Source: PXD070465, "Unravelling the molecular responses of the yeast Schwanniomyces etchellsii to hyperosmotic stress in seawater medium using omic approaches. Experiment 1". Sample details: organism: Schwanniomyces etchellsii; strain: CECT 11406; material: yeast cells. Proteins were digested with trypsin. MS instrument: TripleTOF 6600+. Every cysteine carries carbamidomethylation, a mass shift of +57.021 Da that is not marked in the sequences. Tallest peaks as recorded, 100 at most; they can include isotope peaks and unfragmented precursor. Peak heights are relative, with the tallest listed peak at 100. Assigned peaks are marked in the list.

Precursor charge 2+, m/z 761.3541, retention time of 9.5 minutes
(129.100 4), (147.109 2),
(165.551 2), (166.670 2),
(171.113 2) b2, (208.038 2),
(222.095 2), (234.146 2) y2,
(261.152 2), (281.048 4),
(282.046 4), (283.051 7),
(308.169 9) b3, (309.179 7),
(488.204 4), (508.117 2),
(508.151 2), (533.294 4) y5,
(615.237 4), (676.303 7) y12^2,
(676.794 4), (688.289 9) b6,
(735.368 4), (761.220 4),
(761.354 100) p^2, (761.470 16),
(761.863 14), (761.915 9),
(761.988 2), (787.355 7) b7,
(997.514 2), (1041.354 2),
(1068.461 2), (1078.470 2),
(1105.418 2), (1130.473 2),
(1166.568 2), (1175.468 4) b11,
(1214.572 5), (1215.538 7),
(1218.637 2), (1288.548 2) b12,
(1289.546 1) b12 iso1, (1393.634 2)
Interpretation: VAHGCYVSDDAISK - very high
PTMs: only the fixed ones
Formula: C64H100N18O23S
Monoisotopic mass: 1520.6929 Da
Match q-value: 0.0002